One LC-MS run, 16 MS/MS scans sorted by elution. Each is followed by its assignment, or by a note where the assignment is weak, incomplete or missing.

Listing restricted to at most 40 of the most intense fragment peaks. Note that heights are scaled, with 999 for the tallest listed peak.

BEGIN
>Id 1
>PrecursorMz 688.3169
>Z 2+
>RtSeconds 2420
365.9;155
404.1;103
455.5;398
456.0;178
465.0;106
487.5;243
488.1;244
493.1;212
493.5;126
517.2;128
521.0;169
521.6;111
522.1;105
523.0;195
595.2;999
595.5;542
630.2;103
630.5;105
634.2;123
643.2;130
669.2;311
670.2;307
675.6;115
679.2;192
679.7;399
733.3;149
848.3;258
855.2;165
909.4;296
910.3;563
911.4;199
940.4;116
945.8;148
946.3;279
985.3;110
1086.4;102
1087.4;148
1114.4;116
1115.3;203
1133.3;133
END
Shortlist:
- ADFGHDVIC(+57.02)VDK: 0.99
Mass error: -3.3 ppm; Matched intensity: 33%
Matched peaks:
493.1 → y_8^2
521.0 → y_4
521.6 → y_9^2
595.2 → y_10^2
634.2 → y_5
643.2 → b_6
679.7 → precursor-18^2
733.3 → y_6
848.3 → y_7
855.2 → b_8
985.3 → y_8
1114.4 → b_10

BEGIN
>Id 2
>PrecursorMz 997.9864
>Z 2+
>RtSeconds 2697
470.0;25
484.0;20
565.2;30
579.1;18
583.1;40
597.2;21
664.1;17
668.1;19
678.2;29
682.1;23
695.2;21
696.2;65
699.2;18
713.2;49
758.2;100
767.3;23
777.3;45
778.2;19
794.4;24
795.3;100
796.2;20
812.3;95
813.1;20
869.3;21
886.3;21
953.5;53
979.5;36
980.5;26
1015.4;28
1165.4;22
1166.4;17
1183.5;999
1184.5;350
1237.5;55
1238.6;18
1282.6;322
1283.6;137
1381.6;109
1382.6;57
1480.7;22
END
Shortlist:
- INDN(+0.98)GVVVPAEQPAAGDAEK: 0.65
- IN(+0.98)DNGVVVPAEQPAAGDAEK: 0.15
- anything else: 0.20
Matched peaks under the best match:
597.2 → b_6-17
695.2 → b_7-18
696.2 → b_7-17
713.2 → b_7
758.2 → y_8
794.4 → b_8-18
795.3 → b_8-17
796.2 → b_8-17 isotope
812.3 → b_8
813.1 → b_8 isotope
869.3 → y_9-17
886.3 → y_9
980.5 → b_10
1015.4 → y_10
1165.4 → y_12-18
1183.5 → y_12
1184.5 → y_12 isotope
1237.5 → b_12
1238.6 → b_12 isotope
1282.6 → y_13
1283.6 → y_13 isotope
1381.6 → y_14
1382.6 → y_14 isotope
1480.7 → y_15

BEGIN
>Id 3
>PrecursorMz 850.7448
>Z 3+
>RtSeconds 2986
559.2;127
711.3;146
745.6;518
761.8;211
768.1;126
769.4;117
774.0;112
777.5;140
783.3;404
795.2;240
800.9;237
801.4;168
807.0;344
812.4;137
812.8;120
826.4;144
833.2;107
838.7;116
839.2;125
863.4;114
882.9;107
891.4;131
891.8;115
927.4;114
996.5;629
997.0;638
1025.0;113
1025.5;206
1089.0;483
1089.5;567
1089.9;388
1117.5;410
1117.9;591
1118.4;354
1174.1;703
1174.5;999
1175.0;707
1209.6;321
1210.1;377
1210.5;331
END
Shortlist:
- TAGHPEYGHATGIETTTGPLGQGIAN: 0.90
Mass error: -0.8 ppm; Matched intensity: 49%
Matched peaks:
559.2 → y_6
711.3 → b_14^2
745.6 → b_23^3
761.8 → b_15^2
769.4 → y_8
783.3 → b_24^3
807.0 → b_25^3
812.4 → b_16^2
826.4 → y_9
863.4 → b_17^2
891.4 → b_18^2
927.4 → y_10
996.5 → b_20^2
1025.5 → b_21^2
1089.5 → b_22^2
1117.9 → b_23^2
1174.5 → b_24^2
1210.1 → b_25^2

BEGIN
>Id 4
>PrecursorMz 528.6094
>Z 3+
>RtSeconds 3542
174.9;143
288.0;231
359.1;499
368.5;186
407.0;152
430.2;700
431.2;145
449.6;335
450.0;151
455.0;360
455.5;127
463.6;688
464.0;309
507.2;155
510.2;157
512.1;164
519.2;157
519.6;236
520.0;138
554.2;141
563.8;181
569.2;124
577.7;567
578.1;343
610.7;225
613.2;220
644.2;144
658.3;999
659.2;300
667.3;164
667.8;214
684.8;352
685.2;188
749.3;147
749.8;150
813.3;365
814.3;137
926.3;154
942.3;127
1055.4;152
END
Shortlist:
- IGHFDNEIEVAALR: 0.99
Mass error: -2.5 ppm; Matched intensity: 58%
Matched peaks:
174.9 → y_1
288.0 → y_2
359.1 → y_3
407.0 → b_7^2
430.2 → y_4
431.2 → y_4 isotope
455.0 → b_4
463.6 → b_8^2
519.2 → b_9-18^2
569.2 → b_10-17^2 or b_10-18^2
577.7 → b_10^2
613.2 → b_11^2
658.3 → y_6
659.2 → y_6 isotope
813.3 → b_7
814.3 → b_7 isotope
926.3 → b_8
1055.4 → b_9

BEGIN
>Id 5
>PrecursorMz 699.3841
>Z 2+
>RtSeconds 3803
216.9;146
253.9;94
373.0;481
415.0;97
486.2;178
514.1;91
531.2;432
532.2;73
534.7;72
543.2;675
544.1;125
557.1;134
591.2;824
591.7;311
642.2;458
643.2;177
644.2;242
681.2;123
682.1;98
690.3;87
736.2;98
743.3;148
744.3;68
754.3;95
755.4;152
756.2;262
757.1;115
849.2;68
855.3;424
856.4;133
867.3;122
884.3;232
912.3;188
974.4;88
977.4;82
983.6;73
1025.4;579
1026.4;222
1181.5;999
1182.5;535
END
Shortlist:
- VGEEVEIVGIRPT: 0.99
Mass error: -1.8 ppm; Matched intensity: 77%
Matched peaks:
216.9 → y_2
373.0 → y_3
415.0 → b_4
486.2 → y_4
514.1 → b_5
543.2 → y_5
544.1 → y_5 isotope
591.2 → b_11^2
642.2 → y_6
643.2 → b_6
690.3 → precursor-18^2
755.4 → y_7
756.2 → b_7
757.1 → b_7 isotope
855.3 → b_8
856.4 → b_8 isotope
867.3 → y_8-17
884.3 → y_8
912.3 → b_9
983.6 → y_9
1025.4 → b_10
1026.4 → b_10 isotope
1181.5 → b_11
1182.5 → b_11 isotope

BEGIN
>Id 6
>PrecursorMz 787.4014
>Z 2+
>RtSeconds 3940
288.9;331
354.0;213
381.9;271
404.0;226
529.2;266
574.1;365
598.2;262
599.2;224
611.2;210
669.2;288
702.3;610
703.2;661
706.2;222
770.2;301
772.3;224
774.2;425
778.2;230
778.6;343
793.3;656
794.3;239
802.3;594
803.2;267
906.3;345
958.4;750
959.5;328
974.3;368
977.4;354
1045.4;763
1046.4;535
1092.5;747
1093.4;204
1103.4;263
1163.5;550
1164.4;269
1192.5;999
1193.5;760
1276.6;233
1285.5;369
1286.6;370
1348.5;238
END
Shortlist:
- PGQVFSGVVEAVDNR: 0.99
Mass error: -0.9 ppm; Matched intensity: 56%
Matched peaks:
288.9 → y_2
354.0 → a_4
381.9 → b_4
404.0 → y_3
529.2 → b_5
574.1 → y_5
598.2 → b_6-18
703.2 → y_6
772.3 → b_8
778.6 → precursor-18^2
802.3 → y_7
803.2 → y_7 isotope
958.4 → y_9
959.5 → y_9 isotope
1045.4 → y_10
1046.4 → y_10 isotope
1192.5 → y_11
1193.5 → y_11 isotope
1285.5 → b_13
1286.6 → b_13 isotope

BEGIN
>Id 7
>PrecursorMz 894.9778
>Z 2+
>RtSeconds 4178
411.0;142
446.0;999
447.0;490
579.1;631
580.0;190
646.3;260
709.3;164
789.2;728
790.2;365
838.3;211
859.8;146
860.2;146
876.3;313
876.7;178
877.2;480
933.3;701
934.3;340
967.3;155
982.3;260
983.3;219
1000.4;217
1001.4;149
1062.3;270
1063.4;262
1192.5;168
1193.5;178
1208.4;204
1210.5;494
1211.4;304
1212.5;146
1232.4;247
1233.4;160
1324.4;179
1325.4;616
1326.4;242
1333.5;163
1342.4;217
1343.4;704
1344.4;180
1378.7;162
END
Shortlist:
- VSVVATGLEGSPLPASAPH: 0.90
Mass error: -0.4 ppm; Matched intensity: 52%
Matched peaks:
411.0 → y_4
579.1 → y_6
580.0 → y_6 isotope
709.3 → b_8-18
789.2 → y_8
790.2 → y_8 isotope
838.3 → b_9-18
876.3 → y_9
933.3 → y_10
934.3 → y_10 isotope
982.3 → b_11-18
1000.4 → b_11
1001.4 → b_11 isotope
1062.3 → y_11
1192.5 → b_13-18
1210.5 → b_13
1211.4 → b_13 isotope
1232.4 → y_13
1233.4 → y_13 isotope
1333.5 → y_14
1378.7 → b_15

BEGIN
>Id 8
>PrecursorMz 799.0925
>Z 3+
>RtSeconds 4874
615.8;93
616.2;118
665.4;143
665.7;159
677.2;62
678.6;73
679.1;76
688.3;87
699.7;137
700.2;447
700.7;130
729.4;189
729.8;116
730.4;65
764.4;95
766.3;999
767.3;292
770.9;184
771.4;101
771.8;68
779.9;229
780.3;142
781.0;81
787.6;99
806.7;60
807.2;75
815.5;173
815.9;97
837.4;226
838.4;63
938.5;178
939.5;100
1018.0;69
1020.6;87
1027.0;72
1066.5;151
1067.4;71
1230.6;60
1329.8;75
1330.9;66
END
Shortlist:
- PFVPLHLDTPLVQTAPGYSASGK: 0.90
Mass error: -1.1 ppm; Matched intensity: 60%
Matched peaks:
616.2 → b_11^2
665.7 → b_12^2
688.3 → y_14^2
729.4 → b_13^2
766.3 → y_8
767.3 → y_8 isotope
779.9 → b_14^2
787.6 → y_16-18^2
815.5 → b_15^2
837.4 → y_9
838.4 → y_9 isotope
938.5 → y_10
939.5 → y_10 isotope
1020.6 → b_9
1027.0 → y_20^2
1066.5 → y_11
1067.4 → y_11 isotope
1230.6 → b_11
1329.8 → b_12
1330.9 → b_12 isotope

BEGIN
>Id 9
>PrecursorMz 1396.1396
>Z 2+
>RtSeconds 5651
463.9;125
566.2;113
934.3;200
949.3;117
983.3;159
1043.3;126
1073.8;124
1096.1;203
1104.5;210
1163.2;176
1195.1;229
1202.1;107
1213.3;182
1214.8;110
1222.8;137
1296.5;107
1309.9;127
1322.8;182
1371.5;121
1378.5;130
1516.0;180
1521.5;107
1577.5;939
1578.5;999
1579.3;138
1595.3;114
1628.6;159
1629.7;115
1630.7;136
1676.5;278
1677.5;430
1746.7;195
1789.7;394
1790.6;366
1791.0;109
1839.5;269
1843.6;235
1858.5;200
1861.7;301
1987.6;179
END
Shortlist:
- ATGVDEEDIALVGEEVTEEGQ(+0.98)LSDER: 0.55
- ATGVDEEDIALVGEEVTEEGQLSDER selected as M+1: 0.25
- anything else: 0.20
Matched peaks under the best match:
934.3 → y_8
983.3 → b_10-18
1096.1 → b_11-18
1213.3 → b_12
1309.9 → y_24^2
1371.5 → a_14
1521.5 → y_13
1578.5 → y_14
1579.3 → y_14 isotope
1677.5 → y_15
1839.5 → b_18-18
1843.6 → y_17-18
1861.7 → y_17

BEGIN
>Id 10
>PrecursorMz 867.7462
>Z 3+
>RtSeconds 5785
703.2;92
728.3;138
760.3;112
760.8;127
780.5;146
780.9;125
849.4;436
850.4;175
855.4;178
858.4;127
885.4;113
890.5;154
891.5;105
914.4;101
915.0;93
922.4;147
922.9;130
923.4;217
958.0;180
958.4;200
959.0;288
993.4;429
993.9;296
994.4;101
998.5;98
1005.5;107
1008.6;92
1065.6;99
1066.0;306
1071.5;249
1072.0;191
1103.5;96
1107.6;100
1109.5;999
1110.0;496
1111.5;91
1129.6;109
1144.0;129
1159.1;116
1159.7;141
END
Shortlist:
- ADGSQGVASGAAMADAEIIAMNWHVK selected as M+1: 0.90
Matched intensity: 38%
Matched peaks:
849.4 → b_19-18^2
858.4 → b_19^2
885.4 → y_7
914.4 → y_17^2
958.0 → y_18^2
993.4 → y_19^2
998.5 → y_8
1071.5 → y_21^2
1103.5 → b_13
1109.5 → b_23^2
1111.5 → y_9

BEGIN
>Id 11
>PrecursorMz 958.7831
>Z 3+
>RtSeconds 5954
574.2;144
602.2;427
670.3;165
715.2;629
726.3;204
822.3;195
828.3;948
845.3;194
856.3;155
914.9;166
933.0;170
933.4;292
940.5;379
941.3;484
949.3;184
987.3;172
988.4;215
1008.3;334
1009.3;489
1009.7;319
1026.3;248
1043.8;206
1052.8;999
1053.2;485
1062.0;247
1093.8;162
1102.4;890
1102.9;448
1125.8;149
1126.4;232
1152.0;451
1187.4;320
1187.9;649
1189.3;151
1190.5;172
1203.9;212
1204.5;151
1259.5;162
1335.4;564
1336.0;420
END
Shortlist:
- GVDDIAVVSVNDWHVMGAWAQSSGGMGK selected as M+1: 0.85
- GVDDIAVVAVNDWHVM(+15.99)GAWAQSSGGMGK selected as M+1: 0.05
Matched intensity: 46%
Matched peaks under the best match:
670.3 → b_7
822.3 → y_9
845.3 → y_16^2
856.3 → b_9
933.4 → b_18^2
1008.3 → y_10
1009.3 → y_19^2
1026.3 → b_19^2
1052.8 → y_20^2
1062.0 → b_20^2
1102.4 → y_21^2
1126.4 → b_21^2
1152.0 → y_22^2
1187.9 → y_23^2
1204.5 → b_23-17^2 or b_23-18^2
1335.4 → b_26^2

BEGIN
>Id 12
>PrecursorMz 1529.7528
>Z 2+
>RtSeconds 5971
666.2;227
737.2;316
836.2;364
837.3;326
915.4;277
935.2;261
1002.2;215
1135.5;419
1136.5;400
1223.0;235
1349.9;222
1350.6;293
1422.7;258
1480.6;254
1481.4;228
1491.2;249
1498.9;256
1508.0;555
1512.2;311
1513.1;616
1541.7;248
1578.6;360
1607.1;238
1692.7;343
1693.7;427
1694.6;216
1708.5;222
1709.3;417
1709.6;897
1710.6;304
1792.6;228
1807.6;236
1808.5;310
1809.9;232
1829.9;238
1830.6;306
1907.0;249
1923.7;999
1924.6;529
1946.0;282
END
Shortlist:
- TLESAIANAENN(+0.98)HDLDVDSLVVAEAYVGK: 0.35
- TLESAIANAENNHDLDVDSLVVAEAYVGK selected as M+1: 0.20
- TLESAIAN(+0.98)AENNHDLDVDSLVVAEAYVGK: 0.20
- TLESAIANAEN(+0.98)NHDLDVDSLVVAEAYVGK: 0.15
Matched peaks under the best match:
666.2 → y_6
737.2 → y_7
836.2 → y_8
915.4 → y_17^2
935.2 → y_9
1135.5 → y_11
1223.0 → y_23^2
1422.7 → y_27^2
1692.7 → y_16
1693.7 → y_16 isotope
1709.6 → b_16
1710.6 → b_16 isotope
1829.9 → y_17
1923.7 → b_18
1924.6 → b_18 isotope

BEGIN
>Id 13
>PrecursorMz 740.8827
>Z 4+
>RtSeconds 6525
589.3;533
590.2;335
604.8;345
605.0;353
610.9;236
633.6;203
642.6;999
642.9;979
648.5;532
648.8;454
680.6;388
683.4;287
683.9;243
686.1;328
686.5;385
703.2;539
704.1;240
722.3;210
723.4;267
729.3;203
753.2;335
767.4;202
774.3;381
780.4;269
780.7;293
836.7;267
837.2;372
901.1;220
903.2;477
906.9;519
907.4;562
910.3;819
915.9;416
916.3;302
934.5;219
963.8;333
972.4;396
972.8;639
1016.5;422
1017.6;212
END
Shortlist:
- HVPEPTVHEGPFTMIGTILEANPFLGR selected as M+1: 0.90
Matched intensity: 30%
Matched peaks:
589.3 → y_5
610.9 → b_17^3
703.2 → y_6
704.1 → y_6 isotope
774.3 → y_7
780.7 → b_14^2
837.2 → b_15^2
903.2 → y_8
915.9 → b_17^2
972.8 → b_18^2
1016.5 → y_9
1017.6 → y_9 isotope

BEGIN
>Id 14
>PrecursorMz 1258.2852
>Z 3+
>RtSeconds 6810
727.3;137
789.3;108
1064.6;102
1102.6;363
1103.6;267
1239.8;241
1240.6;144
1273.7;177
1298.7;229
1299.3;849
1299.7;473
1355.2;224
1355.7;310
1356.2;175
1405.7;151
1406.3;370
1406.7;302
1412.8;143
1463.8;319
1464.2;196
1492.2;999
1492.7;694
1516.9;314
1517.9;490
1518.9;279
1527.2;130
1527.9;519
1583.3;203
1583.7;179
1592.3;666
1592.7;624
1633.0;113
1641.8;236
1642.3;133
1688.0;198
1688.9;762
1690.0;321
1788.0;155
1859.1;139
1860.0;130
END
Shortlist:
- TTATDVEAGDTITPAAEWLLDN(+0.98)HYIVEEAIQEVR selected as M+1: 0.45
- TTATDVEAGDTITPAAEWLLDNHYIVEEAIQ(+0.98)EVR selected as M+1: 0.40
- anything else: 0.15
Matched peaks under the best match:
789.3 → b_8
1064.6 → y_17^2
1239.8 → y_21-18^2
1299.3 → y_22^2
1355.7 → y_23^2
1406.3 → y_24^2
1463.8 → y_25^2
1492.2 → y_26^2
1527.9 → y_27^2
1583.3 → y_28-18^2
1592.3 → y_28^2
1633.0 → y_29-18^2
1641.8 → y_29^2

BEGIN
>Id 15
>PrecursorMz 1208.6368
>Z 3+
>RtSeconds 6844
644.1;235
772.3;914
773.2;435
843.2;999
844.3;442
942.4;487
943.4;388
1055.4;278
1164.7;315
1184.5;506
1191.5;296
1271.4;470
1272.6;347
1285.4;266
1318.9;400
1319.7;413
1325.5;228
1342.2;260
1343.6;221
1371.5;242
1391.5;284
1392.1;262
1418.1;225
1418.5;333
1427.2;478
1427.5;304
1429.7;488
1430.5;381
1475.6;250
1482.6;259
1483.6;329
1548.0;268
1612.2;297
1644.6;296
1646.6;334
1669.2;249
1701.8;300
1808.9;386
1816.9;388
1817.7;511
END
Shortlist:
- FNAGPGDLTDGKPVIVLIN(+0.98)GGSASASEIVAGALQDLR: 0.80
- anything else: 0.20
Matched peaks:
644.1 → y_5
772.3 → y_7 or b_8
843.2 → y_8
844.3 → y_8 isotope
942.4 → y_9
1055.4 → y_10
1184.5 → y_11
1271.4 → y_12
1285.4 → b_27^2
1318.9 → y_27^2
1325.5 → y_13-17
1391.5 → b_29^2
1427.2 → y_29^2 or b_30^2
1429.7 → y_14
1430.5 → y_14 isotope
1482.6 → b_15
1483.6 → y_30^2
1644.6 → y_17
1646.6 → y_34^2
1669.2 → b_35^2
1701.8 → y_18
1816.9 → y_19
1817.7 → y_19 isotope

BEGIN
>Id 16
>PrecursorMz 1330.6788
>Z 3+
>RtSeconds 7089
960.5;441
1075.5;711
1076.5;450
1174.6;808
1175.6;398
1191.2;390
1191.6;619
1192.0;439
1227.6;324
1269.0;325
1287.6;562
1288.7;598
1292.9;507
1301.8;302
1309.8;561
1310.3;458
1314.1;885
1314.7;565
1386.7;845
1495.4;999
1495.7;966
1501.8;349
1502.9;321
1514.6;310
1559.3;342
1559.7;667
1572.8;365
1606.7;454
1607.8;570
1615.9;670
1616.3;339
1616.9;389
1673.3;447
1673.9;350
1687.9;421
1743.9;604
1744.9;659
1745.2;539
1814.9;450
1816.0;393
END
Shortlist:
- EEGLDVDIKPGGPDIAPEQ(+0.98)VIAGGGADVIVDWMGGALVAR selected as M+2: 0.80
- EEGLDVDIKPGGPDIAPEQVIAGGGADVIVDWMGGALVAR selected as M+3: 0.10
Matched peaks under the best match:
960.5 → y_9
1075.5 → y_10
1076.5 → y_10 isotope
1174.6 → y_11
1175.6 → y_11 isotope
1191.6 → y_24^2
1227.6 → y_25^2
1287.6 → y_12
1301.8 → b_27^2
1386.7 → y_13
1495.4 → y_31^2
1501.8 → y_14
1502.9 → y_14 isotope
1514.6 → b_31^2
1559.7 → y_32^2
1572.8 → y_15
1606.7 → b_16
1607.8 → b_32^2
1615.9 → y_33^2
1673.3 → y_34^2 or b_33^2
1743.9 → y_18
1744.9 → y_18 isotope
1814.9 → y_19
1816.0 → y_19 isotope

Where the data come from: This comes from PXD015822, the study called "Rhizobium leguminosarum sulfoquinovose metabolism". Sample origin: Rhizobium cf. leguminosarum. The sample: material: whole cell lysate; treatment: sulfoquinovose. For digestion, trypsin was used. Peptides were fragmented with CID and the spectra were recorded on LTQ Orbitrap Elite. Fragment tolerance: 0.5 m/z.